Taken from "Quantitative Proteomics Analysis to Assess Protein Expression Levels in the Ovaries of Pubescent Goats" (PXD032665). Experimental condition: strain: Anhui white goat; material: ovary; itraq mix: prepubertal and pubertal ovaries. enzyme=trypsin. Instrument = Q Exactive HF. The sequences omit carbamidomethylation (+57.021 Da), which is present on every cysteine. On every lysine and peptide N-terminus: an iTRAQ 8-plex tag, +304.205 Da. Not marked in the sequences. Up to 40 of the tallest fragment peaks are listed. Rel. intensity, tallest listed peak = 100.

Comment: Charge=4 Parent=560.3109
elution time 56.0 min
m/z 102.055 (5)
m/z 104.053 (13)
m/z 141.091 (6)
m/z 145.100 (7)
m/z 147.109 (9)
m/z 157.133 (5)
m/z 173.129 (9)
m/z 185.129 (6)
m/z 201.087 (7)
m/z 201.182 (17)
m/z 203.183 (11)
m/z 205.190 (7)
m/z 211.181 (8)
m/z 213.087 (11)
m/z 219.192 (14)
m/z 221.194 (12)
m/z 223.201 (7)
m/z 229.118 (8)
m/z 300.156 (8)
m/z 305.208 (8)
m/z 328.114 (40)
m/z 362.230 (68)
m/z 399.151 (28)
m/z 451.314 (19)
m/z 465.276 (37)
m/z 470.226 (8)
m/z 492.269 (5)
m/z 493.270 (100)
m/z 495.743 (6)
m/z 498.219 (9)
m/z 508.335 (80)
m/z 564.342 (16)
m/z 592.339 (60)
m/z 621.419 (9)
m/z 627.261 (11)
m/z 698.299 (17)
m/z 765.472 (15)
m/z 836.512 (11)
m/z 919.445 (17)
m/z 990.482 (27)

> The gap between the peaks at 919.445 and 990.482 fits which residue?
Taking the difference yields 71.037, in agreement with alanine (A), residue mass 71.037.

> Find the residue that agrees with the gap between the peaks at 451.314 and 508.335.
Taking the difference yields 57.021, in agreement with glycine (G), residue mass 57.021.

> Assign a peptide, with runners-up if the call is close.
GMVPDDAVEALAGSLGK
ID confidence: 0.99

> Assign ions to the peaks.
Imm-E at 102.055, Imm-M at 104.053, internal AL-CO at 157.133, internal AL at 185.129, internal EA at 201.087, internal PD at 213.087, internal VE at 229.118, internal AVE at 300.156, whole tag at 305.208, internal PDD at 328.114, b1 at 362.230, internal PDDA at 399.151, y1 at 451.314, a2 at 465.276, b2 at 493.270, internal PDDAV at 498.219, y2 at 508.335, a3 at 564.342, b3 at 592.339, y3 at 621.419, internal PDDAVE at 627.261, y5 at 765.472, y6 at 836.512, b6 at 919.445, b7 at 990.482

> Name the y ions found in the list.
y1, y2, y3, y5 and y6.

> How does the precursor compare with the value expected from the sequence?
The mass error is -1.9 ppm, as the calculated m/z is 560.3119.

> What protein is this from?
Calpastatin (CAST, A0A452GBE2), residues 511 to 527; the same sequence is also encoded elsewhere (other genes: 8).

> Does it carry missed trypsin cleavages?
Zero missed sites.